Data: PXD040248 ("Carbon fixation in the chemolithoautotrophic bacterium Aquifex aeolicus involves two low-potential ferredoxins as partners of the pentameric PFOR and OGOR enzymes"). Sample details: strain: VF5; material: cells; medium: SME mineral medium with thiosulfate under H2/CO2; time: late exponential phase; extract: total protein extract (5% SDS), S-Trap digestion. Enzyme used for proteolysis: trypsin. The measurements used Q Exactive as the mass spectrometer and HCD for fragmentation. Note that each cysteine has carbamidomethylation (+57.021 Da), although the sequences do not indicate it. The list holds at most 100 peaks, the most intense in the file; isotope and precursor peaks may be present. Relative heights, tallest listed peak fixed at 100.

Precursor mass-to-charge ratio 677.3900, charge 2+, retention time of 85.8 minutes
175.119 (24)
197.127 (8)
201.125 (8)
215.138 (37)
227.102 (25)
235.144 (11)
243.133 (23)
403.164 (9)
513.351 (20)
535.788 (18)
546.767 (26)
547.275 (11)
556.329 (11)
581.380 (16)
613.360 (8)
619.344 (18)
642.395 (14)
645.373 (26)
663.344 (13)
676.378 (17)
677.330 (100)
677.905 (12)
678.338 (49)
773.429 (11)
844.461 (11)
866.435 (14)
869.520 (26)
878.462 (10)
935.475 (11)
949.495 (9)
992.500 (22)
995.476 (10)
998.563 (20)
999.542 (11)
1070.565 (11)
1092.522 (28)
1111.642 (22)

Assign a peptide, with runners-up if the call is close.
{"EILENLEPIRK": 0.99}

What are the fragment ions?
513.351 y4
642.395 y5
869.520 y7
998.563 y8
1111.642 y9
556.329 y9^2
243.133 b2
215.138 a2

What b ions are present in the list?
b2.